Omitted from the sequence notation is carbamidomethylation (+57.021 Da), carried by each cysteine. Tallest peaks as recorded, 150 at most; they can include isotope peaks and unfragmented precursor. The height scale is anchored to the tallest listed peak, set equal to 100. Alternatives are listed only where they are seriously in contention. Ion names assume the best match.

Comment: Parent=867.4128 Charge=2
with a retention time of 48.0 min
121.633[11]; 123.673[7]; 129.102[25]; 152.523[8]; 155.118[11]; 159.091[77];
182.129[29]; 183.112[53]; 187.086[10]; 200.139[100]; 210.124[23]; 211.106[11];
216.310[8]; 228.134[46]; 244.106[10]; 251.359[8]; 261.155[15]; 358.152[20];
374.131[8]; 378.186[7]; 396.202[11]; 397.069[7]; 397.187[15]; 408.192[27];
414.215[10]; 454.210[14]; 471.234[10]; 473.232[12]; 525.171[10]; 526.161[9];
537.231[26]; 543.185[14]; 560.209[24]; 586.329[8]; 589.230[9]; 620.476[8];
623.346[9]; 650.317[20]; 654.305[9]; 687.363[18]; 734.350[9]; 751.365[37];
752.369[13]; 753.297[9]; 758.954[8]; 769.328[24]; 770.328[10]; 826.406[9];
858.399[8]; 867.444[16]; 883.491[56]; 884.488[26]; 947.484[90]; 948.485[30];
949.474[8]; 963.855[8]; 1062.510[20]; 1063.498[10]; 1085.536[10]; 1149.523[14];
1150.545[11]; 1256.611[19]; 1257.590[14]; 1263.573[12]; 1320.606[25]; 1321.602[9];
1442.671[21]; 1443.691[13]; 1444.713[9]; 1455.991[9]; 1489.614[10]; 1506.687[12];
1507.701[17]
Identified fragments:
- y1-18, 129.102
- Imm-W, 159.091
- a2, 200.139
- b2-18, 210.124
- b2-17, 211.106
- b2, 228.134
- WG internal, 244.106
- y2, 261.155
- WGN internal, 358.152
- GNSD internal, 374.131
- b3-18, 396.202
- b3-17, 397.187
- y3, 408.192
- b3, 414.215
- b4-17, 454.210
- b4, 471.234
- y4-64, 473.232
- y4, 537.231
- y5, 650.317
- y6-64, 687.363
- y6, 751.365
- y6 M+1, 752.369
- b7-18, 769.328
- b7-18 M+1, 770.328
- prec-18^2, 858.399
- y8-64, 883.491
- y8-64 M+1, 884.488
- y8, 947.484
- y8 M+1, 948.485
- y9, 1062.510
- y12-64, 1256.611
- y12, 1320.606
- y12 M+1, 1321.602
- y13, 1506.687
- y13 M+1, 1507.701
Putative IDs:
* QVWGNSDPVTLEM[+15.9949]NK [near certain, 99%]
Theoretical neutral mass: 1732.8090 Da; Mass error: +1.2 ppm; Share of listed intensity explained: 66%; Taxon: Aspergillus brasiliensis; Stretches of unproven order: Q1-V2, N5-S6, P8-V9, N14-K15

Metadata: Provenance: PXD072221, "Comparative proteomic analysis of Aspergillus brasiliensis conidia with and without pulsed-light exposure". The sample originates from Aspergillus brasiliensis CBS 101740. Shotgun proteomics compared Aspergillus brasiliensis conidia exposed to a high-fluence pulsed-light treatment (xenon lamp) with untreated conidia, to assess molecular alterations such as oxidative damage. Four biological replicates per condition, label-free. Conditions of this sample: strain: CBS 101740; material: conidia; treatment: pulsed light; dose: 1.24 J/cm2. The peptides come from proteins digested with trypsin. MS/MS acquired on Q Exactive HF.